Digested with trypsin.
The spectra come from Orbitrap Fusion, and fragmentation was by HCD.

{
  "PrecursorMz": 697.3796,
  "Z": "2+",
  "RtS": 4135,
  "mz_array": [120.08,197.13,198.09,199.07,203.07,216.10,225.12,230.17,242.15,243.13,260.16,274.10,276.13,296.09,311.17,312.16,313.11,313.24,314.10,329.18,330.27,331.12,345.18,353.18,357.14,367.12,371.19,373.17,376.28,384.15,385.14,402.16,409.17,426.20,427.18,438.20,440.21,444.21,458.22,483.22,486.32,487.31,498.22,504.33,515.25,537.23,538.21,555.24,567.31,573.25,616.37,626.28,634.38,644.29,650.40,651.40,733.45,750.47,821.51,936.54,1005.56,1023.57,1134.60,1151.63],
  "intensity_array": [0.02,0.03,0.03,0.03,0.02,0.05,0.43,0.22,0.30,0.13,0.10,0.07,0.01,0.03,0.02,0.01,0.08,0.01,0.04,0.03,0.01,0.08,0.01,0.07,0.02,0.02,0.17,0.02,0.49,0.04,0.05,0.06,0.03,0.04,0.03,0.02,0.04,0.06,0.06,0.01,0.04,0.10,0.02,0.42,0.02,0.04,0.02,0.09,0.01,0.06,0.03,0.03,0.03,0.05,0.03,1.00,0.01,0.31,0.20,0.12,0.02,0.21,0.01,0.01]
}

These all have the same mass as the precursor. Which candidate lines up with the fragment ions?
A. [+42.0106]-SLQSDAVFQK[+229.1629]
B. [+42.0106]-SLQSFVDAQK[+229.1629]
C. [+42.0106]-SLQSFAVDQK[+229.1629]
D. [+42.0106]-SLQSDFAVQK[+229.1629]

A fits best.

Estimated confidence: 0.99
Fragment matches:
651.40	y3
376.28	y1
225.12	b2-H2O
504.33	y2
750.47	y4
242.15	internal LQ
230.17	intact tag
1023.57	y7
821.51	y5
371.19	b3
243.13	b2
936.54	y6
487.31	y2-NH3
555.24	b5-H2O
331.12	internal QSD
313.11	internal QSD-H2O
274.10	internal SDA
353.18	b3-H2O
458.22	b4
573.25	b5
444.21	internal LQSD
402.16	internal QSDA
644.29	b6
216.10	internal QS
440.21	b4-H2O
486.32	y2-H2O
626.28	b6-H2O
198.09	internal QS-H2O
329.18	internal LQS
634.38	y3-NH3
373.17	internal SDAV
203.07	internal SD
120.08	imm(F)
1005.56	y7-H2O
311.17	internal LQS-H2O
733.45	y4-NH3
1151.63	y8
567.31	y8-H2O^2
1134.60	y8-NH3
276.13	internal FQ